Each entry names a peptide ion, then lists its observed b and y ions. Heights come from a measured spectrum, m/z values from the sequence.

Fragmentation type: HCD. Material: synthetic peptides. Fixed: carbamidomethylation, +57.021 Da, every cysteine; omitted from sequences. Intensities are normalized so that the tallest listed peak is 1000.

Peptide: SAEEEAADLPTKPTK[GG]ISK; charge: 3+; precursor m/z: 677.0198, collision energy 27
147.113 10 y1
159.076 500 b2
234.145 80 y2
288.119 220 b3
347.229 30 y3
394.237 20 y6²⁺
417.162 110 b4
458.285 20 y7²⁺
546.204 50 b5
557.335 370 y9²⁺
589.367 10 y4
613.877 400 y10²⁺
617.241 30 b6
671.390 340 y11²⁺
688.278 10 b7
706.909 570 y12²⁺
742.428 880 y13²⁺
787.467 240 y6
803.305 10 b8
806.949 880 y14²⁺
871.470 1000 y15²⁺
915.562 40 y7
916.389 10 b9
935.991 900 y16²⁺
971.510 40 y17²⁺
1016.610 40 y8
1113.663 320 y9
1226.747 40 y10
1341.774 30 y11

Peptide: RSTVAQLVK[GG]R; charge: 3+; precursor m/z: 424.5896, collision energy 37
175.119 420 y1
222.632 10 b4²⁺
244.140 40 b2
258.150 50 b5²⁺
258.666 10 y3²⁺
345.188 550 b3
417.257 550 y2
444.257 1000 b4
515.294 770 b5
516.325 840 y3
629.409 640 y4
643.352 500 b6
756.436 50 b7
757.468 140 y5
828.505 50 y6
855.505 10 b8

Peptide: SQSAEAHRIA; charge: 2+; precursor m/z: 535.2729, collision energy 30
216.098 590 b2
303.130 110 b3
356.156 90 b7²⁺
359.240 150 y3
427.728 280 y8²⁺
434.207 240 b8²⁺
490.749 100 b9²⁺
491.757 40 y9²⁺
496.299 210 y4
567.336 250 y5
696.379 250 y6
767.416 210 y7
854.448 1000 y8

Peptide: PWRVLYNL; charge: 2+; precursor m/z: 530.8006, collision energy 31
132.102 330 y1
246.145 280 y2
270.158 60 b4²⁺
284.139 70 b2
326.700 300 b5²⁺
408.232 270 b6²⁺
440.240 240 b3
465.253 410 b7²⁺
522.292 150 y4
539.309 240 b4
652.393 790 b5
777.462 290 y6
815.456 1000 b6
929.499 840 b7
963.541 550 y7

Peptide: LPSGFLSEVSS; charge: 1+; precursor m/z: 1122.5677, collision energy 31
211.144 90 b2
298.176 60 b3
355.198 110 b4
502.266 1000 b5
615.350 430 b6
702.382 160 b7
768.377 40 y7
831.425 450 b8
930.493 340 b9
1009.484 140 y10
1017.525 80 b10

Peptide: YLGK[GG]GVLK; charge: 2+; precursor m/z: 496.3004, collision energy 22
147.113 140 y1
260.197 70 y2
277.155 330 b2
334.176 20 b3
358.227 30 y6²⁺
414.769 100 y7²⁺
416.287 70 y4
576.314 50 b4
633.336 30 b5
658.425 30 y5
715.446 1000 y6
732.404 100 b6
828.530 140 y7
845.488 170 b7

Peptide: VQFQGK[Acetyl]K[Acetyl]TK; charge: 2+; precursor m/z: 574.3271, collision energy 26
147.113 30 y1
228.134 520 b2
248.160 30 y2
375.203 60 b3
387.229 20 y6²⁺
418.266 60 y3
460.764 140 y7²⁺
503.261 20 b4
524.793 70 y8²⁺
588.372 30 y4
645.393 310 y5
773.452 190 y6
920.520 1000 y7
1048.579 20 y8

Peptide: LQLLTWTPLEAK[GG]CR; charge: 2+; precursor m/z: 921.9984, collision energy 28
175.119 20 y1
242.150 380 b2
335.150 30 y2
355.234 400 b3
468.318 80 b4
494.256 30 y7²⁺
569.366 70 b5
577.287 30 y3
648.325 80 y4
688.343 20 y10²⁺
744.885 40 y11²⁺
755.445 60 b6
777.367 60 y5
801.427 50 y12²⁺
856.493 80 b7
865.456 20 y13²⁺
890.451 20 y6
987.504 1000 y7
1088.552 590 y8
1274.631 410 y9
1375.679 460 y10
1488.763 130 y11
1601.847 70 y12

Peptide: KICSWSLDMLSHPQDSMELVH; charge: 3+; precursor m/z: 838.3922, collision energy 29
156.077 1000 y1
242.186 53 b2
255.145 160 y2
368.229 27 y3
402.217 40 b3
489.249 13 b4
528.245 93 y9²⁺
596.774 40 y10²⁺
640.290 27 y11²⁺
675.328 40 b5
715.344 40 y6
729.847 27 b12²⁺
762.353 40 y13²⁺
819.866 27 y14²⁺
830.371 27 y7
842.403 27 b14²⁺
876.408 40 y15²⁺
899.916 40 b15²⁺
919.924 67 y16²⁺
943.432 13 b16²⁺
990.471 53 b8
1008.952 40 b17²⁺
1012.964 40 y17²⁺
1055.483 173 y9
1056.480 93 y18²⁺
1073.474 160 b18²⁺
1121.512 53 b9
1130.016 120 b19²⁺
1136.495 107 y19²⁺
1179.550 93 b20²⁺
1192.542 27 y10
1193.037 27 y20²⁺
1234.596 13 b10
1458.687 13 b12

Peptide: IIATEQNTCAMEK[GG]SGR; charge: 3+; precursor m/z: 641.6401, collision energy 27
175.119 60 y1
227.175 430 b2
232.140 60 y2
298.213 90 b3
319.172 190 y3
526.734 40 y8²⁺
561.310 140 y4
577.258 50 y9²⁺
634.280 50 y10²⁺
690.353 200 y5
698.309 90 y11²⁺
762.830 140 y12²⁺
813.354 230 y13²⁺
821.393 220 y6
848.872 1000 y14²⁺
892.431 250 y7
905.415 150 y15²⁺
1052.461 240 y8
1153.509 220 y9
1267.552 140 y10
1395.610 60 y11

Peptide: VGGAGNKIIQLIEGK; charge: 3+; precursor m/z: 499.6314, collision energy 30
147.113 80 y1
157.097 370 b2
204.134 620 y2
214.119 160 b3
223.634 20 y4²⁺
280.176 20 y5²⁺
285.156 100 b4
292.661 40 b7²⁺
333.177 640 y3
342.177 30 b5
344.205 30 y6²⁺
349.203 80 b8²⁺
400.747 60 y7²⁺
405.745 50 b9²⁺
446.261 620 y4
469.775 50 b10²⁺
559.345 850 y5
578.358 140 y10²⁺
584.315 260 b7
606.869 280 y11²⁺
642.388 350 y12²⁺
670.898 280 y13²⁺
687.404 1000 y6
697.399 740 b8
699.409 930 y14²⁺
800.488 800 y7
810.483 150 b9
913.572 520 y8
938.542 70 b10
1051.626 40 b11
1155.710 30 y10
1212.731 30 y11

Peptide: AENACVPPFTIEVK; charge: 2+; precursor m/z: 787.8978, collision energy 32
147.113 30 y1
201.087 100 b2
246.181 30 y2
315.130 170 b3
375.224 20 y3
386.167 130 b4
465.768 30 y8²⁺
488.308 20 y4
546.198 50 b5
589.356 40 y5
645.266 30 b6
736.424 10 y6
833.477 60 y7
930.529 1000 y8
1029.598 110 y9
1189.629 80 y10
1260.666 40 y11